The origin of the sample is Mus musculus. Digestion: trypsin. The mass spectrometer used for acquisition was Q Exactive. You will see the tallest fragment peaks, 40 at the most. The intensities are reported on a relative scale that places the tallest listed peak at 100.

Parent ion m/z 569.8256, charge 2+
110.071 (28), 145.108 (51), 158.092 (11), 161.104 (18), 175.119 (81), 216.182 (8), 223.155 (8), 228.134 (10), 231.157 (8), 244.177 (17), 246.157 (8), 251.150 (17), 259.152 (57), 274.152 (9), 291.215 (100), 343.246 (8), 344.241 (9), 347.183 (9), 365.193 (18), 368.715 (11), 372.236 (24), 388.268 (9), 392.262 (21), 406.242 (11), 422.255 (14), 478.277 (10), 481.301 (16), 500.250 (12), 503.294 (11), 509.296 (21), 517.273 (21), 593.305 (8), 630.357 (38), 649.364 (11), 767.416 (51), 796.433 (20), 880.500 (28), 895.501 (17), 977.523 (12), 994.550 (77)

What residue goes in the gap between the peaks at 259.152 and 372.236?
A gap of 113.084 fits leucine or isoleucine (L/I), residue mass 113.084.

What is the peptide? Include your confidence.
[iTRAQ4plex]-NIHLNLDR (confident, 99%)

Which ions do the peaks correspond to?
- 175.119: y1
- 259.152: b1
- 767.416: y6
- 145.108: intact tag
- 630.357: y5
- 880.500: y7
- 110.071: immonium H
- 372.236: b2
- 517.273: y4
- 509.296: b3
- 365.193: int HLN
- 251.150: int IH
- 481.301: a3
- 500.250: y4-NH3
- 158.092: y1-NH3
- 368.715: b5++
- 478.277: int IHLN
- 228.134: int LN
- 344.241: a2
- 231.157: a1
- 223.155: int IH-CO

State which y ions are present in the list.
y1, y4, y5, y6 and y7.